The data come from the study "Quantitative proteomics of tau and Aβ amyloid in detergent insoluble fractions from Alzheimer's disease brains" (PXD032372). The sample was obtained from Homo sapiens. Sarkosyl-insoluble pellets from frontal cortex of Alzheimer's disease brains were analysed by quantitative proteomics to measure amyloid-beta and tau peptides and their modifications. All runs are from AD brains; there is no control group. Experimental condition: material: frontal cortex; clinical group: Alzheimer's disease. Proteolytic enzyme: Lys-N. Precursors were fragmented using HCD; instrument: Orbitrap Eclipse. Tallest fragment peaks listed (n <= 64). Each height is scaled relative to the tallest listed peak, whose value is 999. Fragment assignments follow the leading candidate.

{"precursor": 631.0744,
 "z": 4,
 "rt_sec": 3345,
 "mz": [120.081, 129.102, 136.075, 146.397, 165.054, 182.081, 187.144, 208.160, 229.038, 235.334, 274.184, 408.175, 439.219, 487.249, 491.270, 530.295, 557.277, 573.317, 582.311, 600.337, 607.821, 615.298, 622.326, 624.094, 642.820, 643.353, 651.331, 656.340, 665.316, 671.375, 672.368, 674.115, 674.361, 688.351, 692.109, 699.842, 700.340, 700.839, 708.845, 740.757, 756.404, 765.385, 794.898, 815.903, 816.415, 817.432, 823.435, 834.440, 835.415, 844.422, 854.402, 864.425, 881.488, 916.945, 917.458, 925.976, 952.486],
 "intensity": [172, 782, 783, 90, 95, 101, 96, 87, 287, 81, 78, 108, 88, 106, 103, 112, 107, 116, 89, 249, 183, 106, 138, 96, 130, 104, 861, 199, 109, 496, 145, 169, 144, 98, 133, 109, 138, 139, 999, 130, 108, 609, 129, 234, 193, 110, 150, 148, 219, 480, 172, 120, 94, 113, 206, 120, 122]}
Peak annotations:
| m/z | ion |
|---|---|
| 607.821 | y10^2 |
| 651.331 | y11^2 +S |
| 708.845 | y12^2 +D |
| 765.385 | y13^2 +L |
| 815.903 | y14^2 +T |
| 844.422 | y15^2 +G |
| 487.249 | b4 |
| 600.337 | b5 +I |
| 671.375 | b6 +A |
| 834.440 | b7 +Y |
| 823.435 | y6-H2O |
| 952.486 | y7-NH3 |
| 642.820 | y11-NH3^2 |
| 699.842 | y12-H2O^2 |
| 700.340 | y12-NH3^2 |
| 835.415 | y15-H2O^2 |
| 916.945 | y16-H2O^2 |
| 917.458 | y16-NH3^2 |
| 120.081 | b2-H2O^2 |
| 816.415 | b7-H2O |
| 136.075 | Imm-Y |
| 700.839 | y12-NH3^2 iso1 |
Top candidate: KQTEIAYGTLDSGSTKEFFRRS
P(correct): 0.90
Mods: none
Formula: C110H173N31O37
Measured neutral mass: 2520.268 Da